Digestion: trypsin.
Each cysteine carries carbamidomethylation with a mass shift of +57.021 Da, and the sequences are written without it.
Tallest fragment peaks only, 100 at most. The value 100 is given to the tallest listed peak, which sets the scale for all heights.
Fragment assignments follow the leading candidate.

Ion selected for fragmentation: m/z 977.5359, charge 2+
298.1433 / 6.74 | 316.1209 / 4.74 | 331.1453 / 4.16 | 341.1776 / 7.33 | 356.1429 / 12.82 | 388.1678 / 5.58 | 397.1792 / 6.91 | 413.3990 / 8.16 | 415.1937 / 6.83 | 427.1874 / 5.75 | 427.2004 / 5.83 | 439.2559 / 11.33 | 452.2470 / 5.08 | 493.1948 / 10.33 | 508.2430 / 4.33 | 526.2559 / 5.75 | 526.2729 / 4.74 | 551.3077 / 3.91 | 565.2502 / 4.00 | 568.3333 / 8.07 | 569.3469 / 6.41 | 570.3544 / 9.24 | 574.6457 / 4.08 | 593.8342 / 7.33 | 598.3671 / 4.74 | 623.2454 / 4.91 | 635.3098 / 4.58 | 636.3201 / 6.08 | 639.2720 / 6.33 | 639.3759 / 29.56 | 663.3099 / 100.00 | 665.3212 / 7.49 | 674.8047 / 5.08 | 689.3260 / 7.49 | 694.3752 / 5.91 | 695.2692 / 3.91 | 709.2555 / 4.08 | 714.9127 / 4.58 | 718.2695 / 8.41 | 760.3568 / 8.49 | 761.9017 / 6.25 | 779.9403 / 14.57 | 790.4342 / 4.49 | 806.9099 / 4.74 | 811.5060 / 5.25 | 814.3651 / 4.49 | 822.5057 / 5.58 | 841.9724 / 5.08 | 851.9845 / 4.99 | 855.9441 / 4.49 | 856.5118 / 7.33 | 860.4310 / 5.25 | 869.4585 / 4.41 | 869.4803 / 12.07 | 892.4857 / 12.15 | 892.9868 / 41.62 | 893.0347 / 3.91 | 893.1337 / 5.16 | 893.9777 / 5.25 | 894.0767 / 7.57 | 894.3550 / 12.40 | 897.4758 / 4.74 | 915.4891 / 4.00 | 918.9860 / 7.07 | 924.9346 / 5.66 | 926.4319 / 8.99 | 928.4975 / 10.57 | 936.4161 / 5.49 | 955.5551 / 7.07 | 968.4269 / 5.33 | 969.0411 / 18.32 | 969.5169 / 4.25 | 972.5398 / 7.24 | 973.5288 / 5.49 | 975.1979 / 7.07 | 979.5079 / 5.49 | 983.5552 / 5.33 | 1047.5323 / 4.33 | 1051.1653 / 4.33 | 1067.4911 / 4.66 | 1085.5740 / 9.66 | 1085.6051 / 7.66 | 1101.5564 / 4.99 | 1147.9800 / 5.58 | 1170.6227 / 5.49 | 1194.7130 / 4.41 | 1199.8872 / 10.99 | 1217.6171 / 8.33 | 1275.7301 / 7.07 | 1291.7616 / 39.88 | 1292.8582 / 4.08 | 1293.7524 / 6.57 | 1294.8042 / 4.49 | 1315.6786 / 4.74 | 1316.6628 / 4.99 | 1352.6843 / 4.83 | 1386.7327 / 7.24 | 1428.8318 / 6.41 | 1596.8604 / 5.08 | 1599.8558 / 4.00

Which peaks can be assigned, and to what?
y6 (639.3759), y8 (869.4803), y11 (1194.7130), y12 (1291.7616), y13 (1428.8318), y13++ (714.9127), y16++ (892.4857), b5 (526.2559), b6 (663.3099), b7 (760.3568), b10 (1085.6051), b11++ (593.8342), b12 (1315.6786), b13 (1386.7327), b15 (1596.8604), b16++ (855.9441), y3-NH3 (341.1776), y17-H2O++ (918.9860), b5-H2O (508.2430), parent-NH3++ (969.0411), int PEE (356.1429), int PEEHPV (689.3260)

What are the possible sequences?
VAPEEHPVLLTEAPLNPK
ID confidence: 0.99
Alternatives: n/a